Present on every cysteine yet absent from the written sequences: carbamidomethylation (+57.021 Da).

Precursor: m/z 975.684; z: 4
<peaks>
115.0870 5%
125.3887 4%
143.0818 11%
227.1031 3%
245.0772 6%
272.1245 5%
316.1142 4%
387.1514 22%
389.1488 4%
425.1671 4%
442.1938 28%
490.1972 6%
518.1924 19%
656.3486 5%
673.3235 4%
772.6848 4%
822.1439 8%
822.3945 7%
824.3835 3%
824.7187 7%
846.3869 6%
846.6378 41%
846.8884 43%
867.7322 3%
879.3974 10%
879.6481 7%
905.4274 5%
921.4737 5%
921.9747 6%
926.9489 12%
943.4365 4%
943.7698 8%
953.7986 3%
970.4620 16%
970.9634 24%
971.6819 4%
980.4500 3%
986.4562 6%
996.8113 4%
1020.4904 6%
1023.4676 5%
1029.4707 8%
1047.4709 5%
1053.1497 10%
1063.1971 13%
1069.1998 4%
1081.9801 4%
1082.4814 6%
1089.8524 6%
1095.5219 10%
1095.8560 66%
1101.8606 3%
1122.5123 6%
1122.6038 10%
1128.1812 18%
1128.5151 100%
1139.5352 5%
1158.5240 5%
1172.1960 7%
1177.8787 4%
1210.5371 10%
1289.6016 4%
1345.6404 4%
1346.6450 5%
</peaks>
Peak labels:
970.9634 y19++ isotope
387.1514 b4
518.1924 b5
1128.1812 y31+++
970.4620 y19++
143.0818 b2
1122.6038 y11
943.7698 y26+++ isotope
824.7187 y23+++ isotope
921.9747 y19-H3PO4++ isotope
490.1972 a5
115.0870 a2
921.4737 y19-H3PO4++
656.3486 y6
272.1245 b3
943.4365 y26+++
1289.6016 y12
980.4500 b18-H3PO4++
824.3835 y23+++
Proposed sequence: AAEDMPEAEQDLERPPT[+79.9663]PAGGRPDS[+79.9663]PGLQAPAGQQR
Chance of being right: 0.90
PTMs: phosphorylation on T17 and phosphorylation on S25 | Elemental formula: C155H249N49O63P2S | Calculated monoisotopic mass: 3898.6983 Da | Share of listed intensity explained: 26% | Bond coverage: 10 of 35 | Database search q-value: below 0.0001 | Source protein: Amyloid-beta A4 precursor protein-binding family A member 1 (APBA1, Q02410) | Location: 289-324 | Protein's organism: Homo sapiens | Order taken from the database: P6-Q10, D11-E13, R14-T17, P18-D24, P26-A30, P31-R36

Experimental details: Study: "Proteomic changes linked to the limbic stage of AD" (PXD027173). Material from Homo sapiens was analysed. Conditions of this sample: material: brain tissue, entorhinal cortex; clinical group: Alzheimer's disease (Braak stage III-IV); extract: Fe(III)-IMAC phosphopeptide enrichment. Proteins were proteolysed with trypsin. These are HCD spectra acquired on Q Exactive HF.